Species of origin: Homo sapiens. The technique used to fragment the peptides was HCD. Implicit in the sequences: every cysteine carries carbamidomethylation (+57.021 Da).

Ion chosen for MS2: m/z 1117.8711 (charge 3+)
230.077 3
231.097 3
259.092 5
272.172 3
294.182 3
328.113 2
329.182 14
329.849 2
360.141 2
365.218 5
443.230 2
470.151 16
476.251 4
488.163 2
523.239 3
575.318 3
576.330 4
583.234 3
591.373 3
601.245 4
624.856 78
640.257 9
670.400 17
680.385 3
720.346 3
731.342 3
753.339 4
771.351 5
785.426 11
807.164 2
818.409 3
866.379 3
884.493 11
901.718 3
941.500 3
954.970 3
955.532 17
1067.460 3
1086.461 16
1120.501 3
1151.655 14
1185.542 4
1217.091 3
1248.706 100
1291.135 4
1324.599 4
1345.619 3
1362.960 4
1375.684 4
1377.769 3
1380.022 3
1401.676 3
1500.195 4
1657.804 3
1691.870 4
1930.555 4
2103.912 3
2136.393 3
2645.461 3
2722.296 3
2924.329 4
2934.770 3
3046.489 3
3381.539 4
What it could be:
  EENDLGLFGYWQTEEYQPPVAVDGKVPRN as its M+1 isotope - very likely, 90%
Mods: none; Formula: C151H220N38O49; Calculated monoisotopic mass: 3349.5891 Da; Matched intensity: 68%; Measured neutral mass: 3350.591 Da (M+1 peak); Order taken from the database: N3-D4, G6-L7, G9-Q17, P19-V20, G24-N29
Peak identities:
230.077 3 internal ND
231.097 3 a2
259.092 5 b2
272.172 3 unassigned
294.182 3 internal PPV
328.113 2 unassigned
329.182 14 unassigned
329.849 2 unassigned
360.141 2 internal TEE
365.218 5 internal PPVA
443.230 2 unassigned
470.151 16 b4-H2O
476.251 4 unassigned
488.163 2 b4
523.239 3 unassigned
575.318 3 unassigned
576.330 4 y11 2+
583.234 3 b5-H2O
591.373 3 unassigned
601.245 4 b5
624.856 78 y12 2+
640.257 9 b6-H2O
670.400 17 y6
680.385 3 unassigned
720.346 3 unassigned
731.342 3 unassigned
753.339 4 b7-H2O
771.351 5 b7
785.426 11 y7
807.164 2 unassigned
818.409 3 unassigned
866.379 3 unassigned
884.493 11 y8
901.718 3 unassigned
941.500 3 unassigned
954.970 3 unassigned
955.532 17 y9
1067.460 3 unassigned
1086.461 16 unassigned
1120.501 3 b10-H2O
1151.655 14 y11
1185.542 4 unassigned
1217.091 3 y21 2+
1248.706 100 y12
1291.135 4 unassigned
1324.599 4 unassigned
1345.619 3 unassigned
1362.960 4 unassigned
1375.684 4 y24 2+
1377.769 3 unassigned
1380.022 3 unassigned
1401.676 3 unassigned
1500.195 4 unassigned
1657.804 3 unassigned
1691.870 4 unassigned
1930.555 4 unassigned
2103.912 3 unassigned
2136.393 3 unassigned
2645.461 3 unassigned
2722.296 3 unassigned
2924.329 4 unassigned
2934.770 3 unassigned
3046.489 3 unassigned
3381.539 4 unassigned